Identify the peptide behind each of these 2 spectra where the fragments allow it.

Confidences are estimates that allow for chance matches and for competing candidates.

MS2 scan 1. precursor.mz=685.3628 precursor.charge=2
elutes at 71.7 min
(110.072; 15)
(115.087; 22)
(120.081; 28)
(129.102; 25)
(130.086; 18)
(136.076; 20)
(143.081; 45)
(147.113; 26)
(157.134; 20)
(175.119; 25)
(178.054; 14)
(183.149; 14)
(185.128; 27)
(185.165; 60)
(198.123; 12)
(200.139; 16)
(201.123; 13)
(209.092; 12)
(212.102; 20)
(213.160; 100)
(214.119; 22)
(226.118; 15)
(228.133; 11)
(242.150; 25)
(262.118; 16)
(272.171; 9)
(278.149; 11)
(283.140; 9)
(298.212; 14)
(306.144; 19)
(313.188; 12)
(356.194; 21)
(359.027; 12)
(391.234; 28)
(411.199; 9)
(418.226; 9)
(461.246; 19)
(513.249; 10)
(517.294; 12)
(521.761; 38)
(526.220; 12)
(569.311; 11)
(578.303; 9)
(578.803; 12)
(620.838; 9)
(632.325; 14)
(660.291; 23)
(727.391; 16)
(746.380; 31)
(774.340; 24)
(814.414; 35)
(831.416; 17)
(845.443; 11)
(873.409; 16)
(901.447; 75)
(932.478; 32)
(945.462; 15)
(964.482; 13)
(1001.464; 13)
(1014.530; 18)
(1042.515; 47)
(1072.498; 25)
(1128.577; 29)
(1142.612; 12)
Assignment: (carb)-VVNLSSSAGHLSR, probability 0.85
Matched peaks:
(110.072; 15) <imm H>
(115.087; 22) <a1>
(120.081; 28) <unassigned>
(129.102; 25) <unassigned>
(130.086; 18) <unassigned>
(136.076; 20) <unassigned>
(143.081; 45) <b1>
(147.113; 26) <unassigned>
(157.134; 20) <unassigned>
(175.119; 25) <y1>
(178.054; 14) <unassigned>
(183.149; 14) <unassigned>
(185.128; 27) <unassigned>
(185.165; 60) <unassigned>
(198.123; 12) <unassigned>
(200.139; 16) <unassigned>
(201.123; 13) <unassigned>
(209.092; 12) <unassigned>
(212.102; 20) <unassigned>
(213.160; 100) <unassigned>
(214.119; 22) <unassigned>
(226.118; 15) <unassigned>
(228.133; 11) <unassigned>
(242.150; 25) <b2>
(262.118; 16) <unassigned>
(272.171; 9) <unassigned>
(278.149; 11) <unassigned>
(283.140; 9) <unassigned>
(298.212; 14) <unassigned>
(306.144; 19) <unassigned>
(313.188; 12) <unassigned>
(356.194; 21) <b3>
(359.027; 12) <unassigned>
(391.234; 28) <unassigned>
(411.199; 9) <unassigned>
(418.226; 9) <unassigned>
(461.246; 19) <unassigned>
(513.249; 10) <unassigned>
(517.294; 12) <unassigned>
(521.761; 38) <unassigned>
(526.220; 12) <unassigned>
(569.311; 11) <y5>
(578.303; 9) <unassigned>
(578.803; 12) <unassigned>
(620.838; 9) <unassigned>
(632.325; 14) <unassigned>
(660.291; 23) <unassigned>
(727.391; 16) <y7>
(746.380; 31) <unassigned>
(774.340; 24) <unassigned>
(814.414; 35) <y8>
(831.416; 17) <unassigned>
(845.443; 11) <unassigned>
(873.409; 16) <unassigned>
(901.447; 75) <y9>
(932.478; 32) <unassigned>
(945.462; 15) <unassigned>
(964.482; 13) <unassigned>
(1001.464; 13) <unassigned>
(1014.530; 18) <y10>
(1042.515; 47) <unassigned>
(1072.498; 25) <unassigned>
(1128.577; 29) <y11>
(1142.612; 12) <unassigned>

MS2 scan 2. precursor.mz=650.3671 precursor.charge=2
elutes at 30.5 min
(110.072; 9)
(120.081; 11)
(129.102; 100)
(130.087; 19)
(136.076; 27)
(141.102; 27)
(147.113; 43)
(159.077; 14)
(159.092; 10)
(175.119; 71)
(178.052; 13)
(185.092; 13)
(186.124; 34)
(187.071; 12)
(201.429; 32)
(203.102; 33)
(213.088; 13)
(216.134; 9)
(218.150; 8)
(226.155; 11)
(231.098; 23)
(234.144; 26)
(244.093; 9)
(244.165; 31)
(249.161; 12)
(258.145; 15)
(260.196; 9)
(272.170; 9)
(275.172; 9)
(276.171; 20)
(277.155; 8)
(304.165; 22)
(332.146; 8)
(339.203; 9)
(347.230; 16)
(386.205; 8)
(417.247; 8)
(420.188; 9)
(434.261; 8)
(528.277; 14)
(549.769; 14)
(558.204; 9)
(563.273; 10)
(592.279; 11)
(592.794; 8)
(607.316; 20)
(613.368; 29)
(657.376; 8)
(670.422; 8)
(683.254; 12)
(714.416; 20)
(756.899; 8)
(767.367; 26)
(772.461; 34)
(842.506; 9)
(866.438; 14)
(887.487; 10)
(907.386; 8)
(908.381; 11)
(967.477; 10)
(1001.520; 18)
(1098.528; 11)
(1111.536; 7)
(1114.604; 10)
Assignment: (cam)-KLNDPQLTVSK, probability 0.80; else K(cam)LNDPQLTVSK, probability 0.10
Matched peaks under the best match:
(110.072; 9) <unassigned>
(120.081; 11) <unassigned>
(129.102; 100) <y1-H2O>
(130.087; 19) <y1-NH3>
(136.076; 27) <unassigned>
(141.102; 27) <unassigned>
(147.113; 43) <y1>
(159.077; 14) <unassigned>
(159.092; 10) <unassigned>
(175.119; 71) <unassigned>
(178.052; 13) <unassigned>
(185.092; 13) <unassigned>
(186.124; 34) <b1>
(187.071; 12) <unassigned>
(201.429; 32) <unassigned>
(203.102; 33) <unassigned>
(213.088; 13) <unassigned>
(216.134; 9) <y2-H2O>
(218.150; 8) <unassigned>
(226.155; 11) <unassigned>
(231.098; 23) <unassigned>
(234.144; 26) <y2>
(244.093; 9) <unassigned>
(244.165; 31) <unassigned>
(249.161; 12) <unassigned>
(258.145; 15) <unassigned>
(260.196; 9) <unassigned>
(272.170; 9) <unassigned>
(275.172; 9) <unassigned>
(276.171; 20) <unassigned>
(277.155; 8) <unassigned>
(304.165; 22) <b5-H2O^2+>
(332.146; 8) <unassigned>
(339.203; 9) <int. PQL>
(347.230; 16) <unassigned>
(386.205; 8) <unassigned>
(417.247; 8) <unassigned>
(420.188; 9) <unassigned>
(434.261; 8) <y4>
(528.277; 14) <b4>
(549.769; 14) <unassigned>
(558.204; 9) <unassigned>
(563.273; 10) <unassigned>
(592.279; 11) <unassigned>
(592.794; 8) <unassigned>
(607.316; 20) <b5-H2O>
(613.368; 29) <unassigned>
(657.376; 8) <unassigned>
(670.422; 8) <unassigned>
(683.254; 12) <unassigned>
(714.416; 20) <unassigned>
(756.899; 8) <unassigned>
(767.367; 26) <unassigned>
(772.461; 34) <y7>
(842.506; 9) <unassigned>
(866.438; 14) <unassigned>
(887.487; 10) <y8>
(907.386; 8) <unassigned>
(908.381; 11) <unassigned>
(967.477; 10) <unassigned>
(1001.520; 18) <y9>
(1098.528; 11) <unassigned>
(1111.536; 7) <unassigned>
(1114.604; 10) <y10>

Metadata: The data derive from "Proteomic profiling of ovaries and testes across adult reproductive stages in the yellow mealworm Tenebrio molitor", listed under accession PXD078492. organism=Tenebrio molitor. Protein cleavage by trypsin. Setup: Q Exactive HF, HCD.